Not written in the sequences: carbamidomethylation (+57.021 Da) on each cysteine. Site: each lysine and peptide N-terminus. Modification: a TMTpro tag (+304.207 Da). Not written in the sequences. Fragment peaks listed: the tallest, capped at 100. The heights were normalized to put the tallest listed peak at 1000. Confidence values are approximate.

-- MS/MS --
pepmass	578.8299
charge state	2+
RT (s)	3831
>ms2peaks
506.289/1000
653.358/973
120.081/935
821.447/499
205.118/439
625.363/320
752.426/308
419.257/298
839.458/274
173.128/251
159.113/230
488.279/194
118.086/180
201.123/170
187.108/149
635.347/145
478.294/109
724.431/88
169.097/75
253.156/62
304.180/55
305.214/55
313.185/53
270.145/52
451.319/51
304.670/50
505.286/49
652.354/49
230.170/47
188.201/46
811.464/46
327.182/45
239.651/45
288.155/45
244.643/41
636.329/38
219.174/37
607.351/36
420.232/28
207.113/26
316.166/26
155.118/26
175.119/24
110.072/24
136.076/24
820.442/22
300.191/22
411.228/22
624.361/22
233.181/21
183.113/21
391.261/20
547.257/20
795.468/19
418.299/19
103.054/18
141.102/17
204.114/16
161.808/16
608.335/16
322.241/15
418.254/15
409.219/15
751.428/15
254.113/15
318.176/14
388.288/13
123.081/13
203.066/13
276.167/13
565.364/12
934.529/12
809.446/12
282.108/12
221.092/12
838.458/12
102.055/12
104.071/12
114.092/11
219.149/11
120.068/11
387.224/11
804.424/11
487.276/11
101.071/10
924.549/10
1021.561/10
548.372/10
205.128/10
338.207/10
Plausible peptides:
1) NSFVSLSV - almost certain, 99%
Modified residues: only the fixed ones
Chemical formula: C46[13C]7H86N10[15N]2O16
Precursor mass error: -0.7 ppm
Intensity explained: 80%
Cleavages seen: 7 of 7
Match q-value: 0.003
Source protein: cAMP-dependent protein kinase type I-alpha regulatory subunit (PRKAR1A, P10644)
Residues: 374-381
Organism: Homo sapiens
Order not shown by the fragments: none
What each peak is: y1 = 118.09; y2 = 205.12; b1 = 419.26; b2 = 506.29; b3 = 653.36; b4 = 752.43; b5 = 839.46; y2-18 = 187.11; y3-18 = 300.19; y4-18 = 387.22; b2-18 = 488.28; b3-18 = 635.35; b3-17 = 636.33; b5-18 = 821.45; b6-18 = 934.53; b7-18 = 1021.56; a1 = 391.26; a2 = 478.29; a3 = 625.36; a4 = 724.43; a5 = 811.46; internal SL-28 = 173.13; internal SL-18 = 183.11; internal SL = 201.12; internal SLS-18 = 270.15; internal SLS = 288.16; Imm-F = 120.08; intact tag = 305.21

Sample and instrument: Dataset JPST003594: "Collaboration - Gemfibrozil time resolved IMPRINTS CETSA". In terms of species, the sample is from Homo sapiens. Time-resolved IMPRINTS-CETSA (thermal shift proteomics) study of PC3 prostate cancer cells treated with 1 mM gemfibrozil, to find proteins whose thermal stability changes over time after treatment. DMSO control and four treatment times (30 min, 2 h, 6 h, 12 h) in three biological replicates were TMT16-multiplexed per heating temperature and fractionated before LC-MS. Conditions of this sample: strain: PC3; fraction: 12. Proteins were subjected to digestion with trypsin. Run on Q Exactive, fragmented with HCD.